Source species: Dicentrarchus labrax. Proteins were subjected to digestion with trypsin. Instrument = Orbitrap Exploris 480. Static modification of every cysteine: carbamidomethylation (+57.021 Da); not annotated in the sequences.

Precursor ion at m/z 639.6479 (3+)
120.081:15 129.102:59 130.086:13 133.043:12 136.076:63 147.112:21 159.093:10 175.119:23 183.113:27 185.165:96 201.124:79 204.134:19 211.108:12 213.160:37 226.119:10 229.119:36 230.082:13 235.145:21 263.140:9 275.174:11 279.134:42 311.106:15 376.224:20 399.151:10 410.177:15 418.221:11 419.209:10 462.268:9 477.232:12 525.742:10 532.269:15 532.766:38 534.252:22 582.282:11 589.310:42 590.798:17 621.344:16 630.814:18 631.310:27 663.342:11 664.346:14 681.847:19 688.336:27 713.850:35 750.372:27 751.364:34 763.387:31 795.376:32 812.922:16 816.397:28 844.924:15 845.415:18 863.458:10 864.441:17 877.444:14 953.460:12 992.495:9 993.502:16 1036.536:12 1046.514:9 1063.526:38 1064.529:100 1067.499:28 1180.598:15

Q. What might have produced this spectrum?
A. EVVYM(+15.99)VINHQGEQAQR
Estimated confidence: very high, 99%

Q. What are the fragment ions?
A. 175.119 -> y1, 631.310 -> y5, 688.336 -> y6, 816.397 -> y7, 953.460 -> y8, 477.232 -> y8 2+, 1067.499 -> y9, 534.252 -> y9 2+, 1180.598 -> y10, 590.798 -> y10 2+, 713.850 -> y12 2+, 795.376 -> y13 2+, 844.924 -> y14 2+, 229.119 -> b2, 525.742 -> y9-NH3 2+, 582.282 -> y10-NH3 2+, 681.847 -> y12-CH4SO 2+, 211.108 -> b2-H2O, 201.124 -> a2, 410.177 -> VYM(+15.99) internal, 136.076 -> Imm-Y

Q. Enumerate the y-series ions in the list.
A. y1, y5, y6, y7, y8, y9, y10, y12, y13 and y14.

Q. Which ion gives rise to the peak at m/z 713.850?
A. The peak at m/z 713.850 belongs to y12 2+, i.e. the last 12 residues (MVINHQGEQAQR), charge 2+.

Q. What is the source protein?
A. Selenoprotein P N-terminal domain-containing protein (A0A8C4H8B8), residues 81 to 96.

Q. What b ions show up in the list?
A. b2.